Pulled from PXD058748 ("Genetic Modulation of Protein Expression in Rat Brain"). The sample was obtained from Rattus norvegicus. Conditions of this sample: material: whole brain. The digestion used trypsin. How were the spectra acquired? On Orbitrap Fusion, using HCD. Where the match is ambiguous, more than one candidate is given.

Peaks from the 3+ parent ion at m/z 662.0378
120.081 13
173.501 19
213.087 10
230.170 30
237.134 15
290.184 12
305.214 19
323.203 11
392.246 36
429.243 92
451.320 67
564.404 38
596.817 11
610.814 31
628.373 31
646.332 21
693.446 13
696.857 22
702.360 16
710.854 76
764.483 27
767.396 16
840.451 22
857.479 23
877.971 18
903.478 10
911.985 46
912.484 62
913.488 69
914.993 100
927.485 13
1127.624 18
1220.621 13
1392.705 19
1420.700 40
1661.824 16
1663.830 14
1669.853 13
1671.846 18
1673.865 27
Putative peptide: (tmtpro)-SPRPDSFEAEIK(tmtpro) 99%
Formula: C76[13C]14H144N18[15N]4O27
Calculated mass: 1983.0922 Da
Precursor error: -0.3 ppm
Intensity explained: 56%
Order taken from the database: P2-R3, P4-D5, S6-E8
Annotation: b5++ = 429.24, b10++ = 710.85, y1 = 451.32, b10 = 1420.70, y2 = 564.40, b1 = 392.25, b8++ = 610.81, b3-NH3 = 628.37, y4 = 764.48, b5 = 857.48, b5-NH3 = 840.45, b9++ = 646.33, whole tag = 305.21, a10 = 1392.71, y7 = 1127.62, b11++ = 767.40, b6-NH3 = 927.49, y3 = 693.45, immonium F = 120.08, b8 = 1220.62, b3++ = 323.20, internal PD = 213.09